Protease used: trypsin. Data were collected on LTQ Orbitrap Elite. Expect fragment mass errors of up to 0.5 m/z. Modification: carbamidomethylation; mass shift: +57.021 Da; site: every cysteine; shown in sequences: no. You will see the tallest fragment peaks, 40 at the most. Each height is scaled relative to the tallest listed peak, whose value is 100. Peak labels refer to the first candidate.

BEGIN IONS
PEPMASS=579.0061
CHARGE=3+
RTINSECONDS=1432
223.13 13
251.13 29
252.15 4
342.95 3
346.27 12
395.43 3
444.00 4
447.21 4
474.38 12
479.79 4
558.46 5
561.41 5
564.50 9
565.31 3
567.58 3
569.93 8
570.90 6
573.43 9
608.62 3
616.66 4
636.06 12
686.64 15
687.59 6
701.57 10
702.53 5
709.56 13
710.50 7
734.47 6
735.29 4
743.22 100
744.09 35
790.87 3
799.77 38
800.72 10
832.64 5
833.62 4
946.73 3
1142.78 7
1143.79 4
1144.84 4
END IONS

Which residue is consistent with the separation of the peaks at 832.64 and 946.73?
The difference is 114.09, which corresponds to asparagine (N), residue mass 114.04.

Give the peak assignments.
ion	m/z
a2	223.13
b2	251.13
b7^2	395.43
y4	474.38
y5	573.43
y11^2	636.06
y12^2	686.64
y6	701.57
y6 M+1	702.53
y13^2	743.22
y14^2	799.77
y7	832.64
y8	946.73
y10	1142.78
y10 M+1	1143.79

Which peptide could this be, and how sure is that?
- HLITKPVNMQVSVIR (confident, 99%)